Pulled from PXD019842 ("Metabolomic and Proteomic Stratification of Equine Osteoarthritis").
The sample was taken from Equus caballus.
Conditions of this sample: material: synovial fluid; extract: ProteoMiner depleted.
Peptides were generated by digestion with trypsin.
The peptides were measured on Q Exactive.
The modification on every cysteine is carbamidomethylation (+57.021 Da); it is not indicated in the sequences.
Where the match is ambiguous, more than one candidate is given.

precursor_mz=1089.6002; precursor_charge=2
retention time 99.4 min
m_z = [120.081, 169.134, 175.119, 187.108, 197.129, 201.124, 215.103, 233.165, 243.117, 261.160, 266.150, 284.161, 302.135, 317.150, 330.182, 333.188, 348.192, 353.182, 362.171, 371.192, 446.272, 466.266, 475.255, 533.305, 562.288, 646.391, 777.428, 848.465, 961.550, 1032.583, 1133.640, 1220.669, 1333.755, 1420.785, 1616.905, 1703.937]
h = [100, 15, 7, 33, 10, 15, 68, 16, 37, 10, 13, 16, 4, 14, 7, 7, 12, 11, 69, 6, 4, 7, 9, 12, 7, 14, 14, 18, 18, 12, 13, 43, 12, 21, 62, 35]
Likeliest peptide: DVFISPVSISTALAMLSLGTR - 0.99
Monoisotopic mass: 2177.1766 Da; Error: +4.2 ppm; Share of listed intensity explained: 91%; Bonds covered: 17 of 20; From protein: Corticosteroid-binding globulin (SERPINA6, F7DRS2); Observed mass: 2177.186 Da; Order taken from the database: D1-V2, P6-V7, G19-T20
Annotation:
| m/z | ion |
|---|---|
| 120.081 | imm(F) |
| 169.134 | PV-28 internal |
| 175.119 | y1 |
| 187.108 | a2 |
| 197.129 | PV internal |
| 201.124 | IS internal |
| 215.103 | b2 |
| 233.165 | FI-28 internal |
| 261.160 | FI internal |
| 266.150 | SPV-18 internal |
| 284.161 | SPV internal |
| 330.182 | FIS-18 internal |
| 333.188 | y3 |
| 348.192 | FIS internal |
| 362.171 | b3 |
| 371.192 | SPVS internal |
| 446.272 | y4 |
| 475.255 | b4 |
| 533.305 | y5 |
| 562.288 | b5 |
| 646.391 | y6 |
| 777.428 | y7 |
| 848.465 | y8 |
| 961.550 | y9 |
| 1032.583 | y10 |
| 1133.640 | y11 |
| 1220.669 | y12 |
| 1333.755 | y13 |
| 1420.785 | y14 |
| 1616.905 | y16 |
| 1703.937 | y17 |